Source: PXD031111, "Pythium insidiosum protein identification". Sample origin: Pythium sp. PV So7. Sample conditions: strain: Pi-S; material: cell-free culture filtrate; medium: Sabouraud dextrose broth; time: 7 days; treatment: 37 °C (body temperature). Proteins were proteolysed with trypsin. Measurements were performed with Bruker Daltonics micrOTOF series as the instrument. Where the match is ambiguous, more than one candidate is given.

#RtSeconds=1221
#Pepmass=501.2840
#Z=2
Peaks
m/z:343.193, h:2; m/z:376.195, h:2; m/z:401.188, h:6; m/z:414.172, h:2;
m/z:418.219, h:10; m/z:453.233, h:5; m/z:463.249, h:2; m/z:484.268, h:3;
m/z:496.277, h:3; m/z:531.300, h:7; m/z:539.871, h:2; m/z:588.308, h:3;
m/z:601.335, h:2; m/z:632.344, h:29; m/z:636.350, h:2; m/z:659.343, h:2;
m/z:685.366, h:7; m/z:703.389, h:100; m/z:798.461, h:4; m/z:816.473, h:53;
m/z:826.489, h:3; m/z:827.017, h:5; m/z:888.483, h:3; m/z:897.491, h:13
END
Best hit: NAIATIWGR 0.99
Calculated mass: 1000.5454 Da
Precursor neutral mass: 1000.553 Da
Identified fragments:
* 343.193 = y(6)-H2O++
* 401.188 = y(3)-NH3
* 418.219 = y(3)
* 531.300 = y(4)
* 632.344 = y(5)
* 703.389 = y(6)
* 798.461 = y(7)-H2O
* 816.473 = y(7)